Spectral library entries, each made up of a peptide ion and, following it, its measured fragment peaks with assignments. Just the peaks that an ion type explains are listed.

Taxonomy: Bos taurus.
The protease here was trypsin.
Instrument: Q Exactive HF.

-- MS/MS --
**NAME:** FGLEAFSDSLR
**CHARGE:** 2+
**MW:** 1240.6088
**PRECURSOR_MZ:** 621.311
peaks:
86.097 1.000 (imm. L/I)
102.055 0.045 (imm. E)
120.081 0.445 (imm. F)
143.118 0.080 (GL-CO internal)
171.113 0.086 (GL internal)
175.118 0.128 (y1+)
177.101 0.051 (a2+)
205.097 0.147 (b2+)
300.153 0.054 (GLE internal)
318.181 0.044 (b3+)
375.233 0.082 (y3+)
447.221 0.059 (b4+)
577.292 0.169 (y5+)
724.359 0.212 (y6+)
795.398 0.264 (y7+)
924.438 0.175 (y8+)
1094.542 0.046 (y10+)
Match confidence: 99%